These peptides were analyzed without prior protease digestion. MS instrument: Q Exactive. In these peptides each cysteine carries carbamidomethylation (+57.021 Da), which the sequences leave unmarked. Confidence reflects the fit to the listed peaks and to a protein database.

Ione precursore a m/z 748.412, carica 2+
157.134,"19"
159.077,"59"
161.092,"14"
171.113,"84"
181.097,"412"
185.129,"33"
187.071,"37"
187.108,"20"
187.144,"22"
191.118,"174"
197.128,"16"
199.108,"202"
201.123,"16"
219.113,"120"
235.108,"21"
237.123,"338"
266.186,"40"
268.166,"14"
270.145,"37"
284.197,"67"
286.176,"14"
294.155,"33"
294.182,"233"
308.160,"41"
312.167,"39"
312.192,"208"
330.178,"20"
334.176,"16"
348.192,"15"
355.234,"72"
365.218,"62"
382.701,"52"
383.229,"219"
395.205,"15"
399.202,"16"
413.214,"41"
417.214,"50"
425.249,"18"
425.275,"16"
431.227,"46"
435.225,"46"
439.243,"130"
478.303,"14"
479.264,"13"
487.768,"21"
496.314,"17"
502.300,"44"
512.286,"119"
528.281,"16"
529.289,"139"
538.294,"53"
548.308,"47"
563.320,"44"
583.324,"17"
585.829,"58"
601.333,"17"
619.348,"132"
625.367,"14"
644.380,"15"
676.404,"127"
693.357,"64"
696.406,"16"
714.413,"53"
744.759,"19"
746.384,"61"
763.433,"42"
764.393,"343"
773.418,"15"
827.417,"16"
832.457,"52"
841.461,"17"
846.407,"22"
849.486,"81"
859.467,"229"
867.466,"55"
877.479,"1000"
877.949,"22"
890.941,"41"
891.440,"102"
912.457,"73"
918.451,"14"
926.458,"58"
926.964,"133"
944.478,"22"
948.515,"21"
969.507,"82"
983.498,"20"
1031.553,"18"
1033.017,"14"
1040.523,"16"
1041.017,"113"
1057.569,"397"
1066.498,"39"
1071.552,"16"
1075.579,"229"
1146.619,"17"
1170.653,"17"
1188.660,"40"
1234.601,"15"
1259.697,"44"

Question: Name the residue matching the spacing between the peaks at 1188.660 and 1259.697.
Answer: Gap 71.037: alanine (A), residue mass 71.037.

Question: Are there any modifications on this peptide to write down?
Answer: Nope.

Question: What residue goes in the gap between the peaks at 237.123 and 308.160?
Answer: Peak-to-peak difference 71.037; matches alanine (A), residue mass 71.037.

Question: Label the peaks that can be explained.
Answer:
m/z 157.134: int AL-CO
m/z 171.113: int PT-CO
m/z 181.097: int PT-H2O
m/z 185.129: int AL
m/z 199.108: int PT
m/z 201.123: int TV
m/z 219.113: y2-H2O
m/z 235.108: int YA
m/z 237.123: y2
m/z 268.166: int TIA-H2O
m/z 286.176: int TIA
m/z 294.182: int LPT-H2O
m/z 308.160: y3
m/z 312.167: b3-H2O
m/z 312.192: int LPT
m/z 330.178: b3
m/z 334.176: int VYA
m/z 348.192: int YAL
m/z 382.701: b7++
m/z 383.229: int ALPT
m/z 413.214: b4-H2O
m/z 425.275: int LPTI
m/z 431.227: b4
m/z 435.225: int TVYA
m/z 439.243: b8++
m/z 487.768: b9++
m/z 512.286: b5-H2O
m/z 529.289: b10-H2O++
m/z 538.294: b10++
m/z 585.829: b11-H2O++
m/z 601.333: y6-H2O
m/z 619.348: y6
m/z 693.357: b6
m/z 714.413: y7-H2O
m/z 746.384: b7-H2O
m/z 764.393: b7
m/z 849.486: a8
m/z 859.467: b8-H2O
m/z 877.479: b8
m/z 948.515: y9-H2O
m/z 1057.569: b10-H2O
m/z 1075.579: b10
m/z 1170.653: b11-H2O
m/z 1188.660: b11
m/z 1259.697: b12

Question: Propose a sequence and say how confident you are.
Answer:
* NSKTVYALPTIAFA 99%